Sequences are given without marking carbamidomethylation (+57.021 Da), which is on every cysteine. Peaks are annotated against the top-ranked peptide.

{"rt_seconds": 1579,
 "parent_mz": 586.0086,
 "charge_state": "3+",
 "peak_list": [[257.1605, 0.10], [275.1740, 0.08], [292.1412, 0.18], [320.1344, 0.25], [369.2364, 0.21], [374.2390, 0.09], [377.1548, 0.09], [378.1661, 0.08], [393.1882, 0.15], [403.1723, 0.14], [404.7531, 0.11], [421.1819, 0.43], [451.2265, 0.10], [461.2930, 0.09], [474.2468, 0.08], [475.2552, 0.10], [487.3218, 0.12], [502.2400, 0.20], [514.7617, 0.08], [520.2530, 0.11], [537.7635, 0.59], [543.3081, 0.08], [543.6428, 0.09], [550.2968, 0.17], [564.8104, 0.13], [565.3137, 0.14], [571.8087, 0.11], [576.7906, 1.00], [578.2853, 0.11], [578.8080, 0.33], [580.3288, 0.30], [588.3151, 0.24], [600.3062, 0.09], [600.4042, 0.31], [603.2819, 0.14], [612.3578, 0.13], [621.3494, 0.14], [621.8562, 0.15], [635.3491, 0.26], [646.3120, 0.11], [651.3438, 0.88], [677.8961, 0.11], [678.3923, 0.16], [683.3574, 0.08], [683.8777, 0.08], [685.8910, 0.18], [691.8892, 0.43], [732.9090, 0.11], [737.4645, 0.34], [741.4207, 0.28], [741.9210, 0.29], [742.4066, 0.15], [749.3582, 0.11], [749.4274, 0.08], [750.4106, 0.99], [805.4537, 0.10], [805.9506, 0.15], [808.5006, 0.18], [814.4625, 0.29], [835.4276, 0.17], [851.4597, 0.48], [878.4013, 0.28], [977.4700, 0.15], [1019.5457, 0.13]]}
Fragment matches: y2-H2O = 257.1605, y2 = 275.1740, y6(2+) = 369.2364, y3 = 374.2390, int. EFT = 378.1661, y7(2+) = 404.7531, y8(2+) = 461.2930, y4 = 487.3218, y14(3+) = 543.3081, y14(3+) isotope = 543.6428, b10(2+) = 578.8080, precursor-NH3(3+) = 580.3288, y5 = 600.4042, y11(2+) = 612.3578, b11(2+) = 635.3491, y12(2+) = 685.8910, b12(2+) = 691.8892, b13-NH3(2+) = 732.9090, y6 = 737.4645, b13(2+) = 741.4207, b13(2+) isotope = 741.9210, y13(2+) = 750.4106, b14(2+) = 805.4537, y14-NH3(2+) = 805.9506, y7 = 808.5006, y14(2+) = 814.4625, b7 = 835.4276, b9 = 1019.5457
Call: KKEFTSNLAHLLVQK, almost certain, 99%
Mass error: -0.2 ppm | Share of listed intensity explained: 44% | Bonds covered: 12 of 14 | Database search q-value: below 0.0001 | Neutral mass: 1755.004 Da

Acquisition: Organism(s): Flavobacterium sp. F52. Experimental condition: strain: DSM2064 (UW101); material: whole cells; medium: minimal A medium with xyloglucan. Digested with trypsin. Recorded on Orbitrap Fusion.